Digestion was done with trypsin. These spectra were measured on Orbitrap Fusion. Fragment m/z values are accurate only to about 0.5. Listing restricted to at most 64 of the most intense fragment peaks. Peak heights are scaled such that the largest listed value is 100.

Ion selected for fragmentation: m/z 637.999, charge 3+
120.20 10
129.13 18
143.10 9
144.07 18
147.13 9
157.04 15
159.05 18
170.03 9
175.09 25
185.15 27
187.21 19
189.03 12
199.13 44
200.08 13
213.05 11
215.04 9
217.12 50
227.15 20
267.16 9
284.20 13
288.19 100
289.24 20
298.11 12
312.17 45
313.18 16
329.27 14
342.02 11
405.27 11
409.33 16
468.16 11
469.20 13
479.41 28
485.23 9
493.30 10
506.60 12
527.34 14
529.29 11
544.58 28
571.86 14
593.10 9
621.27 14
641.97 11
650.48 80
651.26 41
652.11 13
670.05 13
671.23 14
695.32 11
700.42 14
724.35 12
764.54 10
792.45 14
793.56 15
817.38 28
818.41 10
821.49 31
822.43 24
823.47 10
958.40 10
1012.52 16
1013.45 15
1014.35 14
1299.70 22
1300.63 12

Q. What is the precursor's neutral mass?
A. With 1.00728 as the proton mass, (m/z − 1.00728) × 3 = 1910.975 Da.

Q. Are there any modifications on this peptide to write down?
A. No, none.

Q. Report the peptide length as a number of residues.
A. The peptide is 17 residues long.

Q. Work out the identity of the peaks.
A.
120.20 → Imm-F
175.09 → y1
189.03 → a2
199.13 → b2-18
217.12 → b2
288.19 → y2
312.17 → b3-18
544.58 → y9(2+)
650.48 → y11(2+)
764.54 → y6
821.49 → y7
958.40 → y8
1299.70 → y11
1300.63 → y11 iso1

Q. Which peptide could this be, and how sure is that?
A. DTLIAVPDEHGLTFDIR
Confidence in the match: almost certain

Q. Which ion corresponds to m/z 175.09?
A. Assignment for m/z 175.09: y1, i.e. the last residue (R), charge 1+.